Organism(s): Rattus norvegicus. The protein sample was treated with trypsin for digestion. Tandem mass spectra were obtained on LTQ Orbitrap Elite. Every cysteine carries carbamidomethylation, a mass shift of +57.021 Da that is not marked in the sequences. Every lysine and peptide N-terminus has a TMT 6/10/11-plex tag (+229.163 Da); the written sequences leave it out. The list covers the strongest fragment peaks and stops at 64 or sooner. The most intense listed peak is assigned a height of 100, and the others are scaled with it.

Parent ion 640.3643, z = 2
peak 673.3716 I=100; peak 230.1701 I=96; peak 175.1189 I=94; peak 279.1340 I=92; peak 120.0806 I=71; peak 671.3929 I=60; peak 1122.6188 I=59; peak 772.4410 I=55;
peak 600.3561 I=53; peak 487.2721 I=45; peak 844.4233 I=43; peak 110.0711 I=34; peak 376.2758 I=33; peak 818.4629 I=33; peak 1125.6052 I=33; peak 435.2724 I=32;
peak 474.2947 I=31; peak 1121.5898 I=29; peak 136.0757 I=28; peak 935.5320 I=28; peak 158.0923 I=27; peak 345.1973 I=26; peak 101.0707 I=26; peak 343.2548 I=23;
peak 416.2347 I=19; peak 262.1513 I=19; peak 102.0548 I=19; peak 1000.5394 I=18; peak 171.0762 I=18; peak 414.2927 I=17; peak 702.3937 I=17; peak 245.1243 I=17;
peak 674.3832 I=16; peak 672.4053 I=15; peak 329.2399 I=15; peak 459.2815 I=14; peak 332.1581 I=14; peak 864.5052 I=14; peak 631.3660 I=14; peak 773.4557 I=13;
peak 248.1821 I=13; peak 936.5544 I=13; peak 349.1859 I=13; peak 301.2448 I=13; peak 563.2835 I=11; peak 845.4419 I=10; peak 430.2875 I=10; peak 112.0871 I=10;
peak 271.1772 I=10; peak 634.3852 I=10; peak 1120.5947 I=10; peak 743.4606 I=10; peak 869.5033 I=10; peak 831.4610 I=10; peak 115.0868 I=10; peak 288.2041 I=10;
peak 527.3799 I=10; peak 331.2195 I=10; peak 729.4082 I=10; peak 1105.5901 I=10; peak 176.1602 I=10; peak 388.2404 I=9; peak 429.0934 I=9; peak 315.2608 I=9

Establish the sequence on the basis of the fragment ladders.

Precursor m/z 640.3643 at 2+ works out to 1278.714 Da neutral mass.

y series from the C-terminal end, starting value H2O + H+ (19.018):
y1 175.1189: +156.1011 = R
y2 262.1513: +87.0324 = S
y3 349.1859: +87.0346 = S
y 935.5320: +586.3461 = residues not identified by this step
Final y -> MH+: 344.19 = D with the terminal +229.16

b ions, from the N-terminus, starting at a proton (1.007):
b1 345.1973: +344.1900 = D with the terminal +229.16
b2 416.2347: +71.0374 = A
b3 487.2721: +71.0374 = A
b4 600.3561: +113.0840 = L/I
b5 671.3929: +71.0368 = A
b6 818.4629: +147.0700 = F

Across the two ladders, b 818.4629 to the complement of y 349.1859: 113.08 = L/I

This spectrum was matched to DAALAFLSSR, which has a computed mass of 1278.713 Da. These steps cannot tell L from I.

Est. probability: 99%
Labelled peaks: 175.1189 is y1; 262.1513 is y2; 349.1859 is y3; 935.5320 is y9; 345.1973 is b1; 416.2347 is b2; 487.2721 is b3; 600.3561 is b4; 671.3929 is b5; 818.4629 is b6; 158.0923 is y1-NH3; 245.1243 is y2-NH3; 332.1581 is y3-NH3; 388.2404 is a2; 459.2815 is a3; 631.3660 is precursor-H2O²⁺; 112.0871 is immonium R-NH3; 120.0806 is immonium F; 230.1701 is tag ion